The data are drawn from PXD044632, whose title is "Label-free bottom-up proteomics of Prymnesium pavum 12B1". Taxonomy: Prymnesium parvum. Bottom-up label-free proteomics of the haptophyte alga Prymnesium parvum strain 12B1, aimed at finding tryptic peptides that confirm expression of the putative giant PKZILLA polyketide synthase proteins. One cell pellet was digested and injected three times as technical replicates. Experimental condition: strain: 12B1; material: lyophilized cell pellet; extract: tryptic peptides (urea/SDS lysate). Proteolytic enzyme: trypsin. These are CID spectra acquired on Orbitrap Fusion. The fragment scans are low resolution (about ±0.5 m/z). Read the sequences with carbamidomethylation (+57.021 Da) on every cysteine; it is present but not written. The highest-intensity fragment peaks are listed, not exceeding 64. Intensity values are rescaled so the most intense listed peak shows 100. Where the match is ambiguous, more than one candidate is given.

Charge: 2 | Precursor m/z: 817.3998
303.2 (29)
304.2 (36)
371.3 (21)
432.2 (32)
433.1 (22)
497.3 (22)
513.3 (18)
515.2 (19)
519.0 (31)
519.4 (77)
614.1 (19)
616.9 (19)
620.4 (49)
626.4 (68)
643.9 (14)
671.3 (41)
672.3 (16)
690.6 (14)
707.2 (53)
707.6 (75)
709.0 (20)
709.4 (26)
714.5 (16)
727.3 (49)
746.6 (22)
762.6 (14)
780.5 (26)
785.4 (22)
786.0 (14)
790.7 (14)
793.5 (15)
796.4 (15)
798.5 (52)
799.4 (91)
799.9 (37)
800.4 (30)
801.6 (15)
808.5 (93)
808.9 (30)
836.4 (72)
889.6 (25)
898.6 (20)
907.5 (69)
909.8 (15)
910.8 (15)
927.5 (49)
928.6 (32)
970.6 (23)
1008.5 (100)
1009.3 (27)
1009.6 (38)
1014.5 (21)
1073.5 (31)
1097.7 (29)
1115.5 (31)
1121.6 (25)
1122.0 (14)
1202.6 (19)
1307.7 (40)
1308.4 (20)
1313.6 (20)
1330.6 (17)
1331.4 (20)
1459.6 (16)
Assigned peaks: 303.2 y2 +QR, 432.2 y3 +E, 519.4 y4 +S, 620.4 y5 +T, 707.6 y6 +S, 836.4 y7 +E, 907.5 y8 +A, 1008.5 y9 +T, 1121.6 y10 +L, 1307.7 y12 +GE, 746.6 y14(2+) +LA, 513.3 b6, 626.4 b7 +L, 727.3 b8 +T, 798.5 b9 +A, 927.5 b10 +E, 1014.5 b11 +S, 1115.5 b12 +T, 1202.6 b13 +S, 1459.6 b15 +EQ, 709.4 b8-H2O, 780.5 b9-H2O, 1097.7 b12-H2O, 1313.6 b14-H2O, 808.5 precursor-H2O(2+), 928.6 b10 iso1
Plausible peptides: {"AALAGELTAESTSEQR": "99%"}
Modified residues: none
Chemical formula: C66H112N20O28
Theoretical neutral mass: 1632.7955 Da
Error: -6.4 ppm
Share of listed intensity explained: 55%
Cleavages seen: 12 of 15
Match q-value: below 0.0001
From protein: Parahox neighbor (AB1Y20_014783, A0AB34IBV9)